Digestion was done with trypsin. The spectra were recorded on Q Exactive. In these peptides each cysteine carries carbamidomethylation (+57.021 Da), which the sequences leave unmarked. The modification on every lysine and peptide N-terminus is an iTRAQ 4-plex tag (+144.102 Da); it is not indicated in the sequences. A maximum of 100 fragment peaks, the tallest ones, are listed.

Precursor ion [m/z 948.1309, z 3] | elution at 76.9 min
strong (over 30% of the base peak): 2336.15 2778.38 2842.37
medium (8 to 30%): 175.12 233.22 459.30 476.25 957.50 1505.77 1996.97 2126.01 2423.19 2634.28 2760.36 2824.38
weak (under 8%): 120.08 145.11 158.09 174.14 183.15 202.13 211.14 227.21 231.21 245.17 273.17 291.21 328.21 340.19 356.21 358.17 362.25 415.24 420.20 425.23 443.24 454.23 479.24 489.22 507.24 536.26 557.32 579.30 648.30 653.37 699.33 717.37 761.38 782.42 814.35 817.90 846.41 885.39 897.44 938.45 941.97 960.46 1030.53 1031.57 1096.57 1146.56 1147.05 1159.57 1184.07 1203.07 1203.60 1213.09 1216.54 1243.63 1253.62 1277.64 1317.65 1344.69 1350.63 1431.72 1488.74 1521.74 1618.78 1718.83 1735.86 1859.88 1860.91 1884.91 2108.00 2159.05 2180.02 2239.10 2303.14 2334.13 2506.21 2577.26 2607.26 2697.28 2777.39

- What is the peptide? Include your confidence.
  GAM(ox)SPLENFTEGSTFRPVIGDTAER, secure, 99%

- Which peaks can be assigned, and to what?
  175.12,y1
476.25,y4
648.30,y6
761.38,y7
957.50,y9
1505.77,y14
817.90,y15++
1735.86,y16
941.97,y17++
1996.97,y18
2126.01,y19
2239.10,y20
2336.15,y21
2423.19,y22
202.13,b1
273.17,b2
420.20,b3
507.24,b4
717.37,b6
846.41,b7
960.46,b8
1184.07,b21++
158.09,y1-NH3
358.17,y3-NH3
1096.57,y10-NH3
1243.63,y11-NH3
1344.69,y12-NH3
1431.72,y13-NH3
1488.74,y14-NH3
1718.83,y16-NH3
2108.00,y19-H2O
1159.57,y21-H2O++
2506.21,y23-CH4SO
2577.26,y24-CH4SO
356.21,b3-CH4SO
443.24,b4-CH4SO
489.22,b4-H2O
653.37,b6-CH4SO
782.42,b7-CH4SO
2303.14,b21-CH4SO
174.14,a1
245.17,a2
479.24,a4
2842.37,parent
340.19,int. PLE
454.23,int. PLEN
120.08,Imm-F
145.11,whole tag